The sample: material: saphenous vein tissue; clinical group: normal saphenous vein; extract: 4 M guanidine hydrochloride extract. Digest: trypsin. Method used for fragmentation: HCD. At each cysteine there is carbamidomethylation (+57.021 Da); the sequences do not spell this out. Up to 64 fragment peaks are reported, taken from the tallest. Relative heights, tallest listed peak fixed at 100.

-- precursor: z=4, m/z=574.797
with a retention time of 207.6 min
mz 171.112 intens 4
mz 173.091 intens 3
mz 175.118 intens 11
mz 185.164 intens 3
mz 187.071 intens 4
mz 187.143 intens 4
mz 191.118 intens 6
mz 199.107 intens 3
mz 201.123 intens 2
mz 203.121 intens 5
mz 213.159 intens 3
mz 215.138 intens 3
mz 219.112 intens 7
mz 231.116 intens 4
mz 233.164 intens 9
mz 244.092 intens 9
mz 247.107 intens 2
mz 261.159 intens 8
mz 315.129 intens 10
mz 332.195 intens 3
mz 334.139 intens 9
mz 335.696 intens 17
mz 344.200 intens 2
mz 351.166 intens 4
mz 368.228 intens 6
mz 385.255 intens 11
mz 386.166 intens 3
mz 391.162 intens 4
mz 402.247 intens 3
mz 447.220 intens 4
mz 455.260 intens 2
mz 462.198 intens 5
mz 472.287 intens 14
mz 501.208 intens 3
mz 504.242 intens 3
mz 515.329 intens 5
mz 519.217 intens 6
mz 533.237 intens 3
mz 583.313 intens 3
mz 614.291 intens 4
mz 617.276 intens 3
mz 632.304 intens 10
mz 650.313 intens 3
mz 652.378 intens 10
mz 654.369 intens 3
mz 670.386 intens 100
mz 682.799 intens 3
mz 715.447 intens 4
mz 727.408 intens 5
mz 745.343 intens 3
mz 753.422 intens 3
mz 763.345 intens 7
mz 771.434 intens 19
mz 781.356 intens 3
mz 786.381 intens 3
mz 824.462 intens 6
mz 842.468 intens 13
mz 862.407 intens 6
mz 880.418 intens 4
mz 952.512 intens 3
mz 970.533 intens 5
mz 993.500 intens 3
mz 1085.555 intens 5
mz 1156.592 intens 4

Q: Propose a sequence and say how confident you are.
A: GAGSYTIMVLFADQATPTSPIR
Probability: 0.99
Other contenders: none

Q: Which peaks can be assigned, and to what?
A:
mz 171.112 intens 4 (internal-TP-CO)
mz 173.091 intens 3 (internal-AT)
mz 175.118 intens 11 (y1)
mz 185.164 intens 3 (internal-VL-CO)
mz 187.071 intens 4 (internal-AD)
mz 187.143 intens 4 (internal-TI-CO)
mz 191.118 intens 6 (internal-FA-CO)
mz 199.107 intens 3 (internal-TP)
mz 201.123 intens 2 (?)
mz 203.121 intens 5 (internal-MV-CO)
mz 213.159 intens 3 (internal-VL)
mz 215.138 intens 3 (internal-TI)
mz 219.112 intens 7 (internal-FA)
mz 231.116 intens 4 (internal-MV)
mz 233.164 intens 9 (internal-LF-CO)
mz 244.092 intens 9 (internal-DQ)
mz 247.107 intens 2 (?)
mz 261.159 intens 8 (internal-LF)
mz 315.129 intens 10 (internal-ADQ)
mz 332.195 intens 3 (internal-LFA)
mz 334.139 intens 9 (internal-FAD)
mz 335.696 intens 17 (y6++)
mz 344.200 intens 2 (internal-IMV)
mz 351.166 intens 4 (?)
mz 368.228 intens 6 (y3-NH3)
mz 385.255 intens 11 (y3)
mz 386.166 intens 3 (internal-ADQA)
mz 391.162 intens 4 (?)
mz 402.247 intens 3 (?)
mz 447.220 intens 4 (internal-LFAD)
mz 455.260 intens 2 (y4-NH3)
mz 462.198 intens 5 (internal-FADQ)
mz 472.287 intens 14 (y4)
mz 501.208 intens 3 (?)
mz 504.242 intens 3 (?)
mz 515.329 intens 5 (?)
mz 519.217 intens 6 (b6-H2O)
mz 533.237 intens 3 (?)
mz 583.313 intens 3 (?)
mz 614.291 intens 4 (?)
mz 617.276 intens 3 (?)
mz 632.304 intens 10 (b7-H2O)
mz 650.313 intens 3 (b7)
mz 652.378 intens 10 (y6-H2O)
mz 654.369 intens 3 (?)
mz 670.386 intens 100 (y6)
mz 682.799 intens 3 (?)
mz 715.447 intens 4 (?)
mz 727.408 intens 5 (?)
mz 745.343 intens 3 (?)
mz 753.422 intens 3 (y7-H2O)
mz 763.345 intens 7 (b8-H2O)
mz 771.434 intens 19 (y7)
mz 781.356 intens 3 (b8)
mz 786.381 intens 3 (?)
mz 824.462 intens 6 (y8-H2O)
mz 842.468 intens 13 (y8)
mz 862.407 intens 6 (b9-H2O)
mz 880.418 intens 4 (b9)
mz 952.512 intens 3 (y9-H2O)
mz 970.533 intens 5 (y9)
mz 993.500 intens 3 (b10)
mz 1085.555 intens 5 (y10)
mz 1156.592 intens 4 (y11)

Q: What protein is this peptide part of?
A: Filamin-A (FLNA, P21333), residues 842 to 863.

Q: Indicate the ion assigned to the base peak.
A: The signal at m/z 670.386 is annotated y6: the last 6 residues (PTSPIR), charge 1+.

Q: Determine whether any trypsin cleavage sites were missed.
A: None present.

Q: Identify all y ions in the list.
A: y1, y3, y4, y6, y7, y8, y9, y10 and y11.